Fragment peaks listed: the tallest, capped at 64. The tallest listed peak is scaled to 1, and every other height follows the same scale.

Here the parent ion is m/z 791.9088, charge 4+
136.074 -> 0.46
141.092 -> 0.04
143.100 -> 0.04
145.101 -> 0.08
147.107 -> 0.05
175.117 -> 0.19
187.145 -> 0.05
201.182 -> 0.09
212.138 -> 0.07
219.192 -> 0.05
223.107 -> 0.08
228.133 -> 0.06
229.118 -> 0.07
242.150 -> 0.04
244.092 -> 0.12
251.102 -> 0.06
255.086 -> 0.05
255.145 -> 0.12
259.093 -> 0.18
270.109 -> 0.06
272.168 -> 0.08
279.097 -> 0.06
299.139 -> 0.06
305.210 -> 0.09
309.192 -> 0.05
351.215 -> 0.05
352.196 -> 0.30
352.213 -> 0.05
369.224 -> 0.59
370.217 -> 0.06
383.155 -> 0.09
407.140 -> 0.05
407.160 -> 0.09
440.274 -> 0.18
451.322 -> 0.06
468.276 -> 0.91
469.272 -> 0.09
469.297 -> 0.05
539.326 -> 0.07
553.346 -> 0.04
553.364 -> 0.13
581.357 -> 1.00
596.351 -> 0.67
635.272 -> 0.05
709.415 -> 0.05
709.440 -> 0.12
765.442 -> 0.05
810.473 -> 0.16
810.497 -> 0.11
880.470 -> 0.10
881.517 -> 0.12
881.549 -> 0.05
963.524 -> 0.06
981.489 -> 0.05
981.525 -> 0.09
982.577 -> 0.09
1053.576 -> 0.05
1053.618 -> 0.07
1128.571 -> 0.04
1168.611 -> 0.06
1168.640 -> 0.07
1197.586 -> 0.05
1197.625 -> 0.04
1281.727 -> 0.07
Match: (+304.21)-YIPSN(+0.98)TFSYYDQVLDATATLGAVPPR
Assignment confidence: 0.98
Mods: an iTRAQ 8-plex tag on the N-terminus and deamidation on N5
Molecular formula: C138[13C]7H218N33[15N]O45
Monoisotopic mass: 3163.6021 Da
Precursor error: +1.3 ppm
Intensity explained: 77%
Cleavages seen: 18 of 25
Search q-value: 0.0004
Labelled peaks: 136.074 immonium Y | 175.117 y1+ | 223.107 int SY-CO | 228.133 int QV | 229.118 int LD | 242.150 int LGA | 244.092 int DQ | 251.102 int SY | 255.145 y2-NH3+ | 272.168 y2+ | 279.097 int YD | 305.210 intact tag | 351.215 y3-H2O+ | 352.196 y3-NH3+ | 369.224 y3+ | 440.274 a1+ | 468.276 b1+ | 539.326 y5+ | 553.364 a2+ | 581.357 b2+ | 596.351 y6+ | 709.440 y7+ | 765.442 b4+ | 810.473 y8+ | 880.470 b5+ | 881.517 y9+ | 963.524 b6-H2O+ | 981.525 b6+ | 982.577 y10+ | 1053.618 y11+ | 1128.571 b7+ | 1168.640 y12+ | 1197.625 b8-H2O+ | 1281.727 y13+

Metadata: This one is from Arachis hypogaea. The sample: run type: fraction series; material: shell; extract: high-pH reversed-phase peptide fraction; itraq channels: mixed treatment conditions. Digest: trypsin. Instrument = TripleTOF 5600.